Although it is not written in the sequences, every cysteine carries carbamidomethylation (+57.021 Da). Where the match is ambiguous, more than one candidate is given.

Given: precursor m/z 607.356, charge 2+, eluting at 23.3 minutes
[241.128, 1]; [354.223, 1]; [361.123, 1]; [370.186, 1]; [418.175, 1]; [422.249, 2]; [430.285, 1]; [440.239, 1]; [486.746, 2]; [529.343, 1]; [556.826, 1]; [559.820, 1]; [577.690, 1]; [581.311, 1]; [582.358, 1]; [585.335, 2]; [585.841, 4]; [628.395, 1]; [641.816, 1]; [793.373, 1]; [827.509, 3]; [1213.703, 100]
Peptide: TRELNAVLAAR
Confidence in the match: strong
Also possible: none in contention
Mods: none
Elemental formula: C51H92N18O16
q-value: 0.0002
Organism: Brucella abortus
Measured neutral mass: 1212.697 Da
Order taken from the database: R2-E3, L4-A6, L8-R11
Fragment matches: 241.13: b2-NH3; 430.29: y4; 529.34: y5; 556.83: y10 2+; 827.51: y8; 1213.70: precursor

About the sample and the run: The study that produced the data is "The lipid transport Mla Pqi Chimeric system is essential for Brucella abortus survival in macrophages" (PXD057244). This sample is of Brucella abortus origin. Sample conditions: material: cell lysate; extract: Strep-tag affinity pull-down of MpcA (MagStrep XT beads). The proteins had been digested by trypsin. Acquired on timsTOF Pro.